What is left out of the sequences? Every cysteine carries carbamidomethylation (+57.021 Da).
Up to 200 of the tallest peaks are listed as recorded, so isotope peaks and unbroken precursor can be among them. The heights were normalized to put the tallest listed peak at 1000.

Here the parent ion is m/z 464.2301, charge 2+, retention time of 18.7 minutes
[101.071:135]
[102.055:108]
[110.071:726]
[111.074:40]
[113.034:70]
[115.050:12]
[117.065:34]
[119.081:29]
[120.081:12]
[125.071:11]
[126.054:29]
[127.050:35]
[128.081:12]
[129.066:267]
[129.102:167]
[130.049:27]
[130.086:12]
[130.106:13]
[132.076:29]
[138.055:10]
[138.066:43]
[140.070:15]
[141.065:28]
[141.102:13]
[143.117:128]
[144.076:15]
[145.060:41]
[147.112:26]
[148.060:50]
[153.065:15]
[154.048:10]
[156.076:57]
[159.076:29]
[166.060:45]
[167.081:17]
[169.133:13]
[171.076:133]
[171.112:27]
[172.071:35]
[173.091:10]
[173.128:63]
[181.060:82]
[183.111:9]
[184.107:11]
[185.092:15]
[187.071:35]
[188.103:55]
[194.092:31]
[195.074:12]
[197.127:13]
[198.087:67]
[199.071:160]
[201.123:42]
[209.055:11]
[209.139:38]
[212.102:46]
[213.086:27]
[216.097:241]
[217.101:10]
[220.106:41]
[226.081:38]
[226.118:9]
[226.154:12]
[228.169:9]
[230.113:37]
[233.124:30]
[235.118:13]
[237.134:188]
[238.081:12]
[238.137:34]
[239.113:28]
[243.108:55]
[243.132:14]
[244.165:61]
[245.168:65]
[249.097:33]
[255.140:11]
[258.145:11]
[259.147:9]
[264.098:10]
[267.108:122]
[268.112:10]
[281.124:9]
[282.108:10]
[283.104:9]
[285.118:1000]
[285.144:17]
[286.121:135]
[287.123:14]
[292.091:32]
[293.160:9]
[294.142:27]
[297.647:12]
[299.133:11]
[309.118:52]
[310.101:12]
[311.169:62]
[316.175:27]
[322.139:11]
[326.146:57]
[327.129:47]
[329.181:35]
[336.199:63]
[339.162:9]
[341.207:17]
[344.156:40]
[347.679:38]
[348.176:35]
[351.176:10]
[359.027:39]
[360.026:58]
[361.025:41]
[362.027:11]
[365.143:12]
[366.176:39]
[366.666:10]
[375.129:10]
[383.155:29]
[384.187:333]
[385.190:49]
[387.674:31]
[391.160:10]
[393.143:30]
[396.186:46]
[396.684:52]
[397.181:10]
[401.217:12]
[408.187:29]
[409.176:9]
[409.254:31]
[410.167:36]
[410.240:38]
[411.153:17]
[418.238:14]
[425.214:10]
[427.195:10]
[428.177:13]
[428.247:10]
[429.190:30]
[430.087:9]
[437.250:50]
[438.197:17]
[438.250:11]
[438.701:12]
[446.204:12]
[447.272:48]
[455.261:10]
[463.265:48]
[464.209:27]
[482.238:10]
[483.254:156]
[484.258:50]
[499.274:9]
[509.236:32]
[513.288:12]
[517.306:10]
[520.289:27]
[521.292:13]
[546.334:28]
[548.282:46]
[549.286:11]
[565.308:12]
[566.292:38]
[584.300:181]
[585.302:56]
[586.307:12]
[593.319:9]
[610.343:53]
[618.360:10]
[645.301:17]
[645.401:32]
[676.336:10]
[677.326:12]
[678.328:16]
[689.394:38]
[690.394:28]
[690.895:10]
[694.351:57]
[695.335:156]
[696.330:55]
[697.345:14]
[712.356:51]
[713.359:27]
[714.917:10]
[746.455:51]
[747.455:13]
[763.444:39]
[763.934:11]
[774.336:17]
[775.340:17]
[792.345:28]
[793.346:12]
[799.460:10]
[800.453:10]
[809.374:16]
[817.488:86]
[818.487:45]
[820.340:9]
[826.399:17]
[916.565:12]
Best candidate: TNQTVVHE
Conf.: firm
Modified residues: none | Chemical formula: C38H62N12O15 | Calculated monoisotopic mass: 926.4458 Da | Precursor error: -0.1 ppm | Intensity explained: 56% | Bond coverage: 7 of 7 | Protein: Large ribosomal subunit protein uL30 (rpmD, P19947) | Protein's organism: Bacillus subtilis
Assignments:
  285.118 y2
  110.071 immonium H
  384.187 y3
  216.097 b2
  237.134 VH internal
  584.300 y5
  199.071 b2-NH3
  695.335 y6-NH3
  483.254 y4
  101.071 immonium Q
  286.121 y2 M+1
  267.108 y2-H2O
  102.055 immonium E
  198.087 b2-H2O
  173.128 TV-CO internal
  336.199 VVH internal
  311.169 QTV-H2O internal
  326.146 b3-H2O
  694.351 y6-H2O
  585.302 y5 M+1
  188.103 a2
  243.108 NQ internal
  712.356 y6
  437.250 TVVH internal
  148.060 y1
  484.258 y4 M+1
  385.190 y3 M+1
  327.129 b3-NH3
  212.102 QT-H2O internal
  201.123 TV internal
  344.156 b3
  111.074 immonium H M+1
  366.176 y3-H2O
  566.292 y5-H2O
  209.139 VH-CO internal
  347.679 y6-H2O(2+)
  230.113 QT internal
  329.181 QTV internal
  238.137 VH internal M+1
  233.124 y4-H2O(2+)
  713.359 y6 M+1
  130.049 y1-H2O
  826.399 y7
  809.374 y7-NH3
  287.123 y2 M+2
  428.177 b4-NH3
  586.307 y5 M+2
  438.250 TVVH internal M+1
  428.247 QTVV internal
  217.101 b2 M+1
  427.195 b4-H2O
  268.112 y2-H2O M+1
  183.111 TV-H2O internal

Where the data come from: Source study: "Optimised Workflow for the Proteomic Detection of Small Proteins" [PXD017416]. Organism(s): Bacillus subtilis subsp. subtilis str. 168. Conditions of this sample: strain: 168 trp+; material: cells (intracellular proteins); extract: Lys-C digest; method: Q Exactive, HCD. Dissociation method: HCD.